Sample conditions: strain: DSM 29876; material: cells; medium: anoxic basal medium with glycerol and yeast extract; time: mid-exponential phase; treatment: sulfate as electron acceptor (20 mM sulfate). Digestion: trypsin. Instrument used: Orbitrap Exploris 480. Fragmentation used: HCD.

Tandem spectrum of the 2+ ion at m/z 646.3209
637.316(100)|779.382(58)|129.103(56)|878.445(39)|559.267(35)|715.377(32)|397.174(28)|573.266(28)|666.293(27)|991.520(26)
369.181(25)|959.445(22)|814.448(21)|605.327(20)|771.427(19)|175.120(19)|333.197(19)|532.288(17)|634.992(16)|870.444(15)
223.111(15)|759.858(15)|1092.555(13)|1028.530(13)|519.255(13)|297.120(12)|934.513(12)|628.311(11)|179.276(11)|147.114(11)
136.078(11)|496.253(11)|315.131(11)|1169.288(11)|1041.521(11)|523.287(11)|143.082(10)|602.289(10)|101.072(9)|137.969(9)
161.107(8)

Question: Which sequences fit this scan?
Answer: QADVVLM(ox)DTAGR
ID confidence: 0.99

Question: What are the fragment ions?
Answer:
175.120 y1+
519.255 y5+
666.293 y6+
779.382 y7+
878.445 y8+
1092.555 y10+
315.131 b3+
715.377 y7-CH4SO+
814.448 y8-CH4SO+
297.120 b3-H2O+
397.174 b4-NH3+
496.253 b5-NH3+
101.072 a1+
637.316 precursor-H2O++

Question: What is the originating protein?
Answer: Signal recognition particle receptor FtsY (ftsY, A0A8S0X0R1), residues 184 to 195.